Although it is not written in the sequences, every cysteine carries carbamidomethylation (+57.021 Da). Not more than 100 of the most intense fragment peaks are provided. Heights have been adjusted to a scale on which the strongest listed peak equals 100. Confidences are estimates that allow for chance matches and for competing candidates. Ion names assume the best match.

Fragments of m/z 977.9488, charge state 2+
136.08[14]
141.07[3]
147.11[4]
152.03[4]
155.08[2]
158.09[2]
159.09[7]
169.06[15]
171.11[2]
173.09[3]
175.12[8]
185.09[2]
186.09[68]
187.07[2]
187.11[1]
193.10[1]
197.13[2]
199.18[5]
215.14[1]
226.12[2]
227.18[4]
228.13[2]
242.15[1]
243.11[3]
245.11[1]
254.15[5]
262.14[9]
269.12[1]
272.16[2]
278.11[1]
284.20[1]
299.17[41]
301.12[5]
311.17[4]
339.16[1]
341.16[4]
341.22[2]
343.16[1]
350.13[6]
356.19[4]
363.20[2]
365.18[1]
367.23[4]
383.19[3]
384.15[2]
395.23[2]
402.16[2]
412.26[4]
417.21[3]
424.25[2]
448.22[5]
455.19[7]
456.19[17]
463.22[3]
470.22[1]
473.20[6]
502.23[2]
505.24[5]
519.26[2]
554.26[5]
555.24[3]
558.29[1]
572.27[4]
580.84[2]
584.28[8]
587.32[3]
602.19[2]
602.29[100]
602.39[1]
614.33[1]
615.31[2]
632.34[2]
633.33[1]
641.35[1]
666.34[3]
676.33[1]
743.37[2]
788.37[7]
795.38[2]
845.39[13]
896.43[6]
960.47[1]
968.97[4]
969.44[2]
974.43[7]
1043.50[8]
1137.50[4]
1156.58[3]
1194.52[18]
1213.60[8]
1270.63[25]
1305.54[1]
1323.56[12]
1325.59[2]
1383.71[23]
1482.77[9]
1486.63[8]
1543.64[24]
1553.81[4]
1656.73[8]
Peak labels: 136.08 -> immonium Y; 147.11 -> y1; 155.08 -> PG internal; 158.09 -> a2; 159.09 -> immonium W; 169.06 -> b2-NH3; 171.11 -> LG internal; 186.09 -> b2; 187.07 -> EG internal; 199.18 -> IL-CO internal; 227.18 -> IL internal; 242.15 -> QI internal; 245.11 -> y2-NH3; 262.14 -> y2; 284.20 -> ILG internal; 299.17 -> b3; 341.16 -> GWP internal; 350.13 -> GYE internal; 395.23 -> b4-NH3; 412.26 -> b4; 448.22 -> y3; 456.19 -> PGWD internal; 463.22 -> LGYE internal; 505.24 -> y4; 584.28 -> y5-H2O; 602.29 -> y5; 614.33 -> b6-H2O; 615.31 -> b6-NH3; 632.34 -> b6; 743.37 -> b7-H2O; 788.37 -> y6; 845.39 -> y7; 969.44 -> precursor-NH3²⁺; 974.43 -> y8; 1137.50 -> y9; 1194.52 -> y10; 1305.54 -> y11-H2O; 1323.56 -> y11; 1486.63 -> y12; 1543.64 -> y13; 1656.73 -> y14
Hits:
1) GQILGYEGYEGWPGWDK, 0.99
Monoisotopic mass: 1953.8897 Da
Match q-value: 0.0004

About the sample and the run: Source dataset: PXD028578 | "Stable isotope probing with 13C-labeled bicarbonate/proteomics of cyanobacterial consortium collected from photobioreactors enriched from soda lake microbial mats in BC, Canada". The sample material stems from Phormidium sp. OSCR. Stable isotope probing with 13C-bicarbonate combined with metaproteomics was used to follow carbon transfer from the cyanobacterium Candidatus Phormidium alkaliphilum to heterotrophic members of an alkaliphilic soda-lake consortium. Cultures from a stirred photobioreactor received 2% 13C bicarbonate under a 16:8 h light:dark cycle. Samples were taken initially and at the end of each day and night over two days. Cell pellets lysed in SDT buffer with bead beating and heating; FASP tryptic digestion; nanoLC on 50 cm PepMap C18 column, 260 min gradient, Q Exactive Plus Orbitrap; 13C/12C of peptides by Calis-p. Recorded for this sample: material: cell pellet; treatment: 13C-bicarbonate (2% 13C); setting: stirred photobioreactor, 16:8 h light:dark. Peptides were generated by digestion with trypsin. Tandem mass spectra were obtained by HCD.